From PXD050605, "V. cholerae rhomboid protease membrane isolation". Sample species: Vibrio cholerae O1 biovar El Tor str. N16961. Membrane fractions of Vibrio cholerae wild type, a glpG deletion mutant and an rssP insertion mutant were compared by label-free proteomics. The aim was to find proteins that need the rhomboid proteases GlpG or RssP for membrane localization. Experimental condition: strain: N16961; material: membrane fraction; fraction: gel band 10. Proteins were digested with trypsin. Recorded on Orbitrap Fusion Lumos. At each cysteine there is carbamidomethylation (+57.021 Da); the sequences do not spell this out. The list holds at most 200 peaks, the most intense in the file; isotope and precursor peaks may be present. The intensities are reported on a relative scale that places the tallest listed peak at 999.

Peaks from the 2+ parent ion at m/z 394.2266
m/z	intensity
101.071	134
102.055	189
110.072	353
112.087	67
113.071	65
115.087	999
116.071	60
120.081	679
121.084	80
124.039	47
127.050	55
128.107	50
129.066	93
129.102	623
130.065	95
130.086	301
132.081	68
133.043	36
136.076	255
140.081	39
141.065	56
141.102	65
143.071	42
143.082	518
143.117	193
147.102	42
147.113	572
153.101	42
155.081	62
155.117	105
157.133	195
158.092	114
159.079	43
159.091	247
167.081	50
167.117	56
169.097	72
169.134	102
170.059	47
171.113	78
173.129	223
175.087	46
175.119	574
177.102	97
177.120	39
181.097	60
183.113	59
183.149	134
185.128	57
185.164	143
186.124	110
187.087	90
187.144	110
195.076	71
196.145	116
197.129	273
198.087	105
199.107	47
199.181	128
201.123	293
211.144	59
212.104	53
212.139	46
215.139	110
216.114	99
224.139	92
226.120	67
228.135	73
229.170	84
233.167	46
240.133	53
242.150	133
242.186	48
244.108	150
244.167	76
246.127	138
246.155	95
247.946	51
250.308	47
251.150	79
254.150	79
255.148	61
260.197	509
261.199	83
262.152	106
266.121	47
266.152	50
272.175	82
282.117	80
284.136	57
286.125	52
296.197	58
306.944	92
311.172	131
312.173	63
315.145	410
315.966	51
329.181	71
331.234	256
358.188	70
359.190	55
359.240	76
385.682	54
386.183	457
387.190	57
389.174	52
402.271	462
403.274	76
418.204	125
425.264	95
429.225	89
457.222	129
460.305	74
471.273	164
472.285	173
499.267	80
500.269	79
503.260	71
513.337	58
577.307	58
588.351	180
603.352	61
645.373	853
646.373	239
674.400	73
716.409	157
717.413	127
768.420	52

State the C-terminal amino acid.
K, lysine.

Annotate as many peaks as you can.
y1 +K = 147.113, y2 +L = 260.197, y3 +A = 331.234, y4 +A = 402.271, y5 +W = 588.351, y6 +G = 645.373, y7 +A = 716.409, b2 +AA = 143.082, b4 +GW = 386.183, b5 +A = 457.222, y1-18 = 129.102, y1-17 = 130.086, y2-18 = 242.186, a2 = 115.087, a4 = 358.188, a5 = 429.225, internal-AGW = 315.145, Imm-W = 159.091, y2 M+1 = 261.199, b4 M+1 = 387.190, y4 M+1 = 403.274, y6 M+1 = 646.373, y7 M+1 = 717.413

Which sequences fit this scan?
AAGWAALK
Conf.: 99%

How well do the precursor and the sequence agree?
Theoretical m/z 394.2267; mass error -0.2 ppm.

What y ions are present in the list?
y1, y2, y3, y4, y5, y6 and y7.

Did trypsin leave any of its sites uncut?
No missed cleavages.